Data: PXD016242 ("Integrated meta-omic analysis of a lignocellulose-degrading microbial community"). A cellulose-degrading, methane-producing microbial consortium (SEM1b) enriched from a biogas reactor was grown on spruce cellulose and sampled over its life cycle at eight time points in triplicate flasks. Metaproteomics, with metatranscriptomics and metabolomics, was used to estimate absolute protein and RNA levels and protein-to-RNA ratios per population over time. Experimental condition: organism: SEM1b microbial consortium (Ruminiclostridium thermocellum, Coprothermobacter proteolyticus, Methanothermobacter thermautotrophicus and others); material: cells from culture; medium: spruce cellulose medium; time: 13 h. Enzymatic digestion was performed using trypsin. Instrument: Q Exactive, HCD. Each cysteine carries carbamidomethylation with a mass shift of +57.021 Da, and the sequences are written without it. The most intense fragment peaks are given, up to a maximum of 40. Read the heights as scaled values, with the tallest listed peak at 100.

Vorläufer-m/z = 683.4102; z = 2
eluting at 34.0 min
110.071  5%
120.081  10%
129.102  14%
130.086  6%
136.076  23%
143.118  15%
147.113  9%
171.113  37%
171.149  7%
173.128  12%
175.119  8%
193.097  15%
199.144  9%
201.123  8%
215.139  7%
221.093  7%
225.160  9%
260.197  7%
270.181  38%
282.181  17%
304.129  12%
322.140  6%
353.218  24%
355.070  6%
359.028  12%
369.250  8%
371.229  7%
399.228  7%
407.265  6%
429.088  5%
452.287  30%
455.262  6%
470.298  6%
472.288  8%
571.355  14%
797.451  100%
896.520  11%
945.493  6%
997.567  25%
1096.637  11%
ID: AVVVTVPEVPSIR, probability 0.99
Mods: none
Molecular formula: C62H108N16O18
Theoretical neutral mass: 1364.8028 Da
Precursor error: +2.3 ppm
Taxon: Coprothermobacter proteolyticus
Order not shown by the fragments: A1-V2, P7-E8, P10-I12
Peak labels:
143.118 → a2
171.113 → b2
171.149 → int VV-CO
173.128 → int VT-CO
175.119 → y1
199.144 → int VV
201.123 → int VT
270.181 → b3
369.250 → b4
399.228 → y7 2+
452.287 → b5-H2O
455.262 → y4-NH3
470.298 → b5
472.288 → y4
571.355 → y5
797.451 → y7
896.520 → y8
997.567 → y9
1096.637 → y10